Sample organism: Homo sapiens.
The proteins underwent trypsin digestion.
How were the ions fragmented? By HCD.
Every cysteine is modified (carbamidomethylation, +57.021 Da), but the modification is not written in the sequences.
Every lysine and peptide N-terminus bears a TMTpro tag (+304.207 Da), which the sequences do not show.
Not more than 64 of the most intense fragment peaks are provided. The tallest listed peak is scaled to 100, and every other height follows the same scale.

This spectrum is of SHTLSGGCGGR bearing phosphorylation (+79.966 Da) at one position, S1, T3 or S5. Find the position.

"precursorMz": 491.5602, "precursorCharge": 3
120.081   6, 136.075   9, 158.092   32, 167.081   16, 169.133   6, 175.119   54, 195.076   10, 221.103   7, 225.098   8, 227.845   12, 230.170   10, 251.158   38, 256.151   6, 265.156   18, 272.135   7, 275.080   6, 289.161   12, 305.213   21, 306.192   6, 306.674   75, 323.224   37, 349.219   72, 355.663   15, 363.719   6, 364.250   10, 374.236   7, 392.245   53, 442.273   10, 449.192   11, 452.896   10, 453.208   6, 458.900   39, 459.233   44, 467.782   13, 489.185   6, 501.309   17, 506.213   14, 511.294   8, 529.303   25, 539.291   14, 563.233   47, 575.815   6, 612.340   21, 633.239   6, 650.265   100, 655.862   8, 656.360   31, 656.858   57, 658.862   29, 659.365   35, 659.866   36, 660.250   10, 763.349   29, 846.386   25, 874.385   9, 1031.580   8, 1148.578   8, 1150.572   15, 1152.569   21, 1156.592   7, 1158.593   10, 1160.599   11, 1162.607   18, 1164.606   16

The peptide is SHT[Phospho]LSGGCGGR, with the modification on T3. Agreement with b2²⁺ at 265.156, b1 at 392.245 and b2 at 529.303 is found for T3 but not for S1. Ion(s) b3²⁺ at 355.663, y7 at 650.265 and y8 at 763.349: match for T3, no match for S5.

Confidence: firm
Labelled peaks:
158.092: y1-NH3
175.119: y1
225.098: y4²⁺
256.151: b2-H2O²⁺
265.156: b2²⁺
272.135: y3-NH3
275.080: int(GGC)
289.161: y3
305.213: intact tag
306.674: b3-H3PO4²⁺
355.663: b3²⁺
364.250: a1
392.245: b1
449.192: y4
458.900: precursor-H3PO4³⁺
459.233: precursor-H3PO4³⁺ M+1
489.185: y5-NH3
501.309: a2
506.213: y5
511.294: b2-H2O
529.303: b2
563.233: y6
612.340: b3-H3PO4
633.239: y7-NH3
650.265: y7
763.349: y8
846.386: y9-H3PO4